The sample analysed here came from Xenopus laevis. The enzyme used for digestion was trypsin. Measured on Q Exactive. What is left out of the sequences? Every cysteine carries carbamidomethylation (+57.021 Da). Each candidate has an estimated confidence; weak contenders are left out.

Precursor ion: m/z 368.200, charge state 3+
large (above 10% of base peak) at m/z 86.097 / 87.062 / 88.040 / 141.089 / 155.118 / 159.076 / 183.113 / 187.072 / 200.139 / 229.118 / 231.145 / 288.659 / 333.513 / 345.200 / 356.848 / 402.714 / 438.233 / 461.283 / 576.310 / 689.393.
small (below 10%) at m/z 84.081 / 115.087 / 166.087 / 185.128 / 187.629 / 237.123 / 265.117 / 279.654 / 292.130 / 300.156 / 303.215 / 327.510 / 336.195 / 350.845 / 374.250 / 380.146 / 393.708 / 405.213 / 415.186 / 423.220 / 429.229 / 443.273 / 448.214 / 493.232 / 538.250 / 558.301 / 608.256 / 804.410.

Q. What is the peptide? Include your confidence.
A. NIADLDSARK
Probability: 99%
Close rivals: n/a

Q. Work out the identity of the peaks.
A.
imm. K-NH3	84.081
imm. L/I	86.097
imm. D	88.040
internal SA	159.076
internal IA	185.128
internal AD	187.072
y3^2	187.629
a2	200.139
internal DL	229.118
y4^2	231.145
y5-H2O^2	279.654
y5^2	288.659
internal IAD	300.156
y2	303.215
y6-H2O^2	336.195
y6^2	345.200
y3	374.250
y7-H2O^2	393.708
y7^2	402.714
y8-H2O^2	429.229
y8^2	438.233
y4-H2O	443.273
y4	461.283
y5-H2O	558.301
y5	576.310
y6	689.393

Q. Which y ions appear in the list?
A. y2, y3, y4, y5, y6, y7 and y8.